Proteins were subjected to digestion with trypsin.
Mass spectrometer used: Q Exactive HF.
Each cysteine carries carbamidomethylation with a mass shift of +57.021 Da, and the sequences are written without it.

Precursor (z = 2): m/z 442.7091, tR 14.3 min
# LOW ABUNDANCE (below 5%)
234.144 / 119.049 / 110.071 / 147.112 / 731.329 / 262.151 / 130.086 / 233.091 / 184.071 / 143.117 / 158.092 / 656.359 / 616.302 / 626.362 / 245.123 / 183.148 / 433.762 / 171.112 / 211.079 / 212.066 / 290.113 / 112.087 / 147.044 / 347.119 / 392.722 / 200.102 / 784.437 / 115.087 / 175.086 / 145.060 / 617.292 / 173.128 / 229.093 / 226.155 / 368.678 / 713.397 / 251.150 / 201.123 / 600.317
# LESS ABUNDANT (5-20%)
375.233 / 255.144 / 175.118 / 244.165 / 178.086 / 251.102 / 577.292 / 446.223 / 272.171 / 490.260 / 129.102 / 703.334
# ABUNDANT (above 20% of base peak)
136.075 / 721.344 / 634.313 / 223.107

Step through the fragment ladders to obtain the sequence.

From precursor m/z 442.7091 and charge 2+, the neutral mass comes to 883.404 Da.

Starting from water plus a proton (19.018), the y series reads from the C-terminus:
y1 175.118: +156.100 = R
y2 262.151: +87.033 = S
y3 375.233: +113.082 = L/I
y4 490.260: +115.027 = D
y5 577.292: +87.032 = S
y6 634.313: +57.021 = G
y7 721.344: +87.031 = S
MH+ minus the last y ion: 163.07 = Y

Matched to YSGSDLSR, 883.404 Da calc. The mass differences alone cannot distinguish L from I.

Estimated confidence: 0.99
Fragment matches: 112.087 Imm-R-NH3, 136.075 Imm-Y, 145.060 internal-SG, 158.092 y1-NH3, 173.128 internal-LS-CO, 175.118 y1, 201.123 internal-LS, 223.107 a2, 233.091 b2-H2O, 245.123 y2-NH3, 251.102 b2, 262.151 y2, 290.113 b3-H2O, 347.119 internal-SGSD, 375.233 y3, 490.260 y4, 577.292 y5, 616.302 y6-H2O, 617.292 y6-NH3, 634.313 y6, 703.334 y7-H2O, 721.344 y7